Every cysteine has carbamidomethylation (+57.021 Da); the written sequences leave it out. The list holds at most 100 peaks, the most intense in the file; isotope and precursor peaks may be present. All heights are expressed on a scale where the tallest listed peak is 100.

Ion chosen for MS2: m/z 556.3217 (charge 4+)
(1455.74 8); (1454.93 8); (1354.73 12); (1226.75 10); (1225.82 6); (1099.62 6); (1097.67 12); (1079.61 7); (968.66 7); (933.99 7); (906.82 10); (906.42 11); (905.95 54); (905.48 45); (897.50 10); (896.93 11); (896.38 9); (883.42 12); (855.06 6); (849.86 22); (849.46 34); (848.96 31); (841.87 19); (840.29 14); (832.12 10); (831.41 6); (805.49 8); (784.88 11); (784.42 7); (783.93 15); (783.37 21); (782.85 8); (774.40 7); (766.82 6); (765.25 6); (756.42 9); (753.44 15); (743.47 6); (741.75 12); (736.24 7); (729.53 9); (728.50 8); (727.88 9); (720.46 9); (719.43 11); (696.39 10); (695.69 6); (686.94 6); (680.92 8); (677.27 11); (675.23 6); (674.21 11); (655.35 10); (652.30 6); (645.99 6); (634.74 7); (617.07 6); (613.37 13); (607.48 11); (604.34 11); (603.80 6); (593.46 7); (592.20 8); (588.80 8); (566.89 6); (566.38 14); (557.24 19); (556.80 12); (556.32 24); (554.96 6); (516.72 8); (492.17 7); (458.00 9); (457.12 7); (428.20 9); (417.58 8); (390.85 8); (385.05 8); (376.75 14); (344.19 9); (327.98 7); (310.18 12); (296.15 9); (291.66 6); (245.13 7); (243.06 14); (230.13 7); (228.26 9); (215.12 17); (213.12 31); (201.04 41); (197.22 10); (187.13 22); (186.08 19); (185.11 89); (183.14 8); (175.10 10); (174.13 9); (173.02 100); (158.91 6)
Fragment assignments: 310.18 = y2 +YK, 457.12 = y3 +F, 968.66 = y7, 1097.67 = y8 +E, 1225.82 = y9 +K, 613.37 = y9++, 677.27 = y10++ +Q, 1454.93 = y11 +T, 727.88 = y11++, 849.46 = y13++ +NQ, 905.95 = y14++ +I, 213.12 = b2 +VL, 741.75 = b13++, 883.42 = b15++ +RK, 1079.61 = y8-H2O, 296.15 = b3-H2O, 185.11 = a2, 604.34 = y14+++ or y9-H2O++, 1455.74 = y11 isotope
Plausible peptides: {"VLTVINQTQKENLRKFYK": 0.99}
PTMs: none
Mass error: -0.3 ppm
Explained intensity: 26%
Backbone bonds with an ion: 11 of 17
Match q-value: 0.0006
Taxon: Homo sapiens
Order taken from the database: V1-L2, T3-V4, N6-Q7, N12-L13, R14-K15, Y17-K18

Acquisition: Species: Homo sapiens. Recorded for this sample: strain: U2OS; material: cell lysate immunoprecipitate; treatment: neocarzinostatin; time: 2 h; antibody: control IgG; extract: immunoprecipitation, on-bead digestion. Enzyme: trypsin. For these measurements the instrument was Orbitrap Fusion Lumos and fragmentation was done by HCD. The fragment scans are low resolution (about ±0.5 m/z).